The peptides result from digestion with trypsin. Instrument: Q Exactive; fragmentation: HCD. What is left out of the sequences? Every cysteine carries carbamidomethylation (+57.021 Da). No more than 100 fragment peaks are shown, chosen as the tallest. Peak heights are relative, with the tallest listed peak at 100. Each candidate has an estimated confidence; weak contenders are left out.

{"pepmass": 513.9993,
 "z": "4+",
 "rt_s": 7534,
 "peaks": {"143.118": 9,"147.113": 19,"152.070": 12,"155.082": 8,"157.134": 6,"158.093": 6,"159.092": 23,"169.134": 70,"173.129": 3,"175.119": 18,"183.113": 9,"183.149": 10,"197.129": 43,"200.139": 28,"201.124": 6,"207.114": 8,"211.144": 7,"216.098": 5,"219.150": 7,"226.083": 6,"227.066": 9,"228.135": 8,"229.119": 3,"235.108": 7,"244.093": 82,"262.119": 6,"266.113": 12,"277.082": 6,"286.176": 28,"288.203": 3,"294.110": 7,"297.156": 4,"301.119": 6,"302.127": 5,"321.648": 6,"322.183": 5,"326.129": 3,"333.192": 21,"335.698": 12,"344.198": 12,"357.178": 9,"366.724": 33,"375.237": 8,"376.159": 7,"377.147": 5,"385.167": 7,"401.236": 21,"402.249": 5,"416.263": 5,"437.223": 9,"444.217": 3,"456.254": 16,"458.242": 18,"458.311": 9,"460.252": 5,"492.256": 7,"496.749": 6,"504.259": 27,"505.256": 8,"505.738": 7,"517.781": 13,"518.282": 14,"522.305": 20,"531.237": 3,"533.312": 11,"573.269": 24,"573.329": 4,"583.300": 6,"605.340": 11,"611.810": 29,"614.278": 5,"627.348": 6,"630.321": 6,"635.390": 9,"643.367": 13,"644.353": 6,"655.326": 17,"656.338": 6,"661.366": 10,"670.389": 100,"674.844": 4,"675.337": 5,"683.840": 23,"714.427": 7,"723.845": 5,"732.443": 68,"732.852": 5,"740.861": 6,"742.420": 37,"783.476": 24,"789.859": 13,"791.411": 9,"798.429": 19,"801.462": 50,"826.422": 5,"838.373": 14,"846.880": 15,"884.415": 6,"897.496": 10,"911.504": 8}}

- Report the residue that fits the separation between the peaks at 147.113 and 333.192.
  The peaks are 186.079 apart, matching tryptophan (W) with residue mass 186.079.

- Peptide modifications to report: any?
  Modifications to report: none.

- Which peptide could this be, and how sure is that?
  * PVFNDNGSGMHVHQSLWK, probability 99%

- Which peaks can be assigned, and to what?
  147.113 = y1, 333.192 = y2, 533.312 = y4, 661.366 = y5, 798.429 = y6, 897.496 = y7, 517.781 = y8^2+, 583.300 = y9^2+, 611.810 = y10^2+, 655.326 = y11^2+, 437.223 = y11^3+, 683.840 = y12^2+, 740.861 = y13^2+, 197.129 = b2, 344.198 = b3, 458.242 = b4, 573.269 = b5, 643.367 = y5-18, 644.353 = y5-17, 322.183 = y5-18^2+, 674.844 = y12-18^2+, 675.337 = y12-17^2+, 789.859 = y14-17^2+, 846.880 = y15-17^2+, 169.134 = a2, 326.129 = int(GMH), 377.147 = int(FND), 159.092 = Imm-W, 518.282 = y8^2+ isotope

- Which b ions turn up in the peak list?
  b2, b3, b4 and b5.

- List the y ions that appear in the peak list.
  y1, y2, y4, y5, y6, y7, y8, y9, y10, y11, y12 and y13.

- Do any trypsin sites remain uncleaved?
  No, none.